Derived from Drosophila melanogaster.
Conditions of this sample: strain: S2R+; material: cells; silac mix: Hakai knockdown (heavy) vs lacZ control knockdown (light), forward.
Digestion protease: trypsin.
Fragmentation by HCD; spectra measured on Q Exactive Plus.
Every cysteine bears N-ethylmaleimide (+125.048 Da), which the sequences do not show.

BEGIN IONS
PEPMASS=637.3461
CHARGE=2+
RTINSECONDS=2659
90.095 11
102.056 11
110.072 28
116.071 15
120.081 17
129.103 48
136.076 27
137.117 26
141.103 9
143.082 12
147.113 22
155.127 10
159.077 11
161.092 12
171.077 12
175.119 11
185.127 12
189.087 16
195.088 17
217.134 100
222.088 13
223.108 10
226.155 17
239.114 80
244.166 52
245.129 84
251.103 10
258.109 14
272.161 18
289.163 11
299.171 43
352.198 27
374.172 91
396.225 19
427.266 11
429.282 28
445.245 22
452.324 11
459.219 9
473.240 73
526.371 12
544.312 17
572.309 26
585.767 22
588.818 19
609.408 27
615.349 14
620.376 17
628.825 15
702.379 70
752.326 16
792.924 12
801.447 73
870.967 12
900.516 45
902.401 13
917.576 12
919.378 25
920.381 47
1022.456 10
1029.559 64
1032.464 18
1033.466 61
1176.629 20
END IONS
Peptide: PFEVVSADGKPK
Reliability: 99%
Elemental formula: C58H92N14O18; Monoisotopic mass: 1272.6714 Da; Precursor mass error: +4.9 ppm; Matched intensity: 57%; Bonds covered: 10 of 11; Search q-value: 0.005; Species: Drosophila melanogaster; Stretches of unproven order: G9-K10
Assignments: [(102.06, "imm. E"), (120.08, "imm. F"), (129.10, "y1-H2O"), (147.11, "y1"), (159.08, "int(SA)"), (217.13, "a2"), (226.16, "y2-H2O"), (244.17, "y2"), (245.13, "b2"), (299.17, "y6-H2O^2"), (374.17, "b3"), (429.28, "y4"), (445.25, "a4"), (473.24, "b4"), (544.31, "y5"), (572.31, "b5"), (588.82, "y11^2"), (615.35, "y6"), (628.83, "p-NH3^2"), (702.38, "y7"), (801.45, "y8"), (900.52, "y9"), (1029.56, "y10"), (1176.63, "y11")]